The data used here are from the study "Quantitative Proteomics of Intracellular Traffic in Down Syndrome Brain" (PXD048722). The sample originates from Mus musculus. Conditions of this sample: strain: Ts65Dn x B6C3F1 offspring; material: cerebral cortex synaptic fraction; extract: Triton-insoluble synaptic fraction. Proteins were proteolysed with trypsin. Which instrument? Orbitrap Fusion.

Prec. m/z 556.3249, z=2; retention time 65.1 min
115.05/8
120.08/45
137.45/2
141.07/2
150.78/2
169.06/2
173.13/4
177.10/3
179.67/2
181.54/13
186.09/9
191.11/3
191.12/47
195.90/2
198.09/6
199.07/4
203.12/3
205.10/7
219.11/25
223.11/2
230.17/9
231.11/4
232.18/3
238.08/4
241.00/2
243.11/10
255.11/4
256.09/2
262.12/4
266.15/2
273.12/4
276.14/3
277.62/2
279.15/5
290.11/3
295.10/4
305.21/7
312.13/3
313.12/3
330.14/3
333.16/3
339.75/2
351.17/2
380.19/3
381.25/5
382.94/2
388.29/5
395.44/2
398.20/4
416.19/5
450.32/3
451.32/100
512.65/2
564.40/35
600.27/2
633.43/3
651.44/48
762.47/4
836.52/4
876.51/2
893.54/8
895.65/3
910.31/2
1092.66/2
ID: AFGGQSLK[+304.2071], probability 99%
Modified residues: a TMTpro tag on K8
Elemental formula: C44[13C]7H83N11[15N]2O14
Calculated monoisotopic mass: 1110.6358 Da
Mass error: -0.5 ppm
Matched intensity: 75%
Cleavages seen: 6 of 7
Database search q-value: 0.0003
Protein: Succinate dehydrogenase [ubiquinone] flavoprotein subunit, mitochondrial (Sdha, Q8K2B3)
Protein positions: 172-179
Organism: Mus musculus
Observed mass: 1110.635 Da
Stretches of unproven order: A1-F2
Peak assignments:
115.05  internal-GG
120.08  Imm-F
177.10  internal-FG-CO
186.09  internal-GQ
191.12  a2
205.10  internal-FG
219.11  b2
243.11  internal-GGQ
255.11  internal-GQS-H2O
262.12  internal-FGG
273.12  internal-GQS
276.14  b3
305.21  cleaved tag
330.14  internal-GGQS
333.16  b4
381.25  y4-H2O++
451.32  y1
564.40  y2
633.43  y3-H2O
651.44  y3
762.47  y4-NH3
836.52  y5
876.51  y6-NH3
893.54  y6